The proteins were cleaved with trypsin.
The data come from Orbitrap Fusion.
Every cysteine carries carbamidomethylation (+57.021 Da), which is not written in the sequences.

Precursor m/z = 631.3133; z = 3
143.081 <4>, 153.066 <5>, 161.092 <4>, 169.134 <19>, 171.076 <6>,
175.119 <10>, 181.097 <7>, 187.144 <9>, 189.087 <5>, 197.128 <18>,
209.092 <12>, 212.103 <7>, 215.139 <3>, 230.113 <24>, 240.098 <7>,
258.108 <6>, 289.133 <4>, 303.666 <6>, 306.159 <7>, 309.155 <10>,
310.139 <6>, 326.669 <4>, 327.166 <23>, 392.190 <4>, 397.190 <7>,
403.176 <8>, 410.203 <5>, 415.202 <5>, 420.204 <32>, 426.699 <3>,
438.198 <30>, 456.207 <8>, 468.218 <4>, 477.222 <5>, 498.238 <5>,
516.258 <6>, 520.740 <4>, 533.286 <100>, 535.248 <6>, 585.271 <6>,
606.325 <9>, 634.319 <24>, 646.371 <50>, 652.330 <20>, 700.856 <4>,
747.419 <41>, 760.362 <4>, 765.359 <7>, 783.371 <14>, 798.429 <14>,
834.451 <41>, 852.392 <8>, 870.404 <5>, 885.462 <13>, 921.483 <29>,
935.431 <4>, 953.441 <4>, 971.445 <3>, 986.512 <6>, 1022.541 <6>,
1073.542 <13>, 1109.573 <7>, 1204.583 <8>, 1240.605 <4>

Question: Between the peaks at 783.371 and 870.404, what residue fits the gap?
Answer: Taking the difference yields 87.033, in agreement with serine (S), residue mass 87.032.

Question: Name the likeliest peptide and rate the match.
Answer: {"EPTQPVMSTSSTILNMR": 0.99}

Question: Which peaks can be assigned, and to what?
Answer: 175.119: y1; 306.159: y2; 420.204: y3; 533.286: y4; 646.371: y5; 747.419: y6; 834.451: y7; 921.483: y8; 1109.573: y10; 1240.605: y11; 456.207: b4; 652.330: b6; 783.371: b7; 870.404: b8; 971.445: b9; 289.133: y2-NH3; 403.176: y3-NH3; 516.258: y4-NH3; 209.092: b2-H2O; 310.139: b3-H2O; 438.198: b4-H2O; 535.248: b5-H2O; 634.319: b6-H2O; 765.359: b7-H2O; 852.392: b8-H2O; 953.441: b9-H2O; 161.092: internal ST-CO; 169.134: internal PV-CO; 171.076: internal ST-H2O; 187.144: internal TI-CO; 189.087: internal ST; 197.128: internal PV; 212.103: internal TQ-H2O; 215.139: internal TI; 230.113: internal TQ; 309.155: internal PTQ-H2O; 327.166: internal PTQ; 415.202: internal PVMS

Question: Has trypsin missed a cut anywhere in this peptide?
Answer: No.

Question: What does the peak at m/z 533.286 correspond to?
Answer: The peak at m/z 533.286 is y4: the last 4 residues (LNMR), charge 1+.

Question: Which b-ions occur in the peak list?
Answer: b4, b6, b7, b8 and b9.

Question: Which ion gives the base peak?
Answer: Ion: y4. m/z: 533.286. Corresponds to the last 4 residues (LNMR), charge 1+.